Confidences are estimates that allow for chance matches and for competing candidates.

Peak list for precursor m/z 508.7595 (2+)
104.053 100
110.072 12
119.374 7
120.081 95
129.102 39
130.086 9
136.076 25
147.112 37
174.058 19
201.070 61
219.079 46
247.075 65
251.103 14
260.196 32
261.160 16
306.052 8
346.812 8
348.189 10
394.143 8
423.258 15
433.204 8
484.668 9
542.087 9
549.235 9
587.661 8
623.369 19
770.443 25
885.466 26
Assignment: MDFLSYLK (confidence 0.99)
Modified residues: none
Elemental formula: C48H73N9O13S
Bonds covered: 6 of 7
From protein: Exodeoxyribonuclease (exoA, P37454)
Residues: 18-25
Precursor neutral mass: 1015.504 Da
Fragment annotation:
104.053 100 imm M
110.072 12 unknown
119.374 7 unknown
120.081 95 imm F
129.102 39 y1-H2O+
130.086 9 y1-NH3+
136.076 25 imm Y
147.112 37 y1+
174.058 19 unknown
201.070 61 unknown
219.079 46 a2+
247.075 65 b2+
251.103 14 internal SY
260.196 32 y2+
261.160 16 internal FL
306.052 8 unknown
346.812 8 unknown
348.189 10 internal FLS
394.143 8 b3+
423.258 15 y3+
433.204 8 unknown
484.668 9 unknown
542.087 9 unknown
549.235 9 unknown
587.661 8 unknown
623.369 19 y5+
770.443 25 y6+
885.466 26 y7+

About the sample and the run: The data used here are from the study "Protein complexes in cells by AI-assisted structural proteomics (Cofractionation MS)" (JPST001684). The sample was prepared from Bacillus subtilis subsp. subtilis str. 168. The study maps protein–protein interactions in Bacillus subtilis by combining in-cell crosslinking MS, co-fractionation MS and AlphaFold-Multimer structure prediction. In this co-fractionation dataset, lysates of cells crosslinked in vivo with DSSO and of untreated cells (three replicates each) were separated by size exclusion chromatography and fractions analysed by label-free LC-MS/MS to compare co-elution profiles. Cleaved with trypsin. The data come from Q Exactive.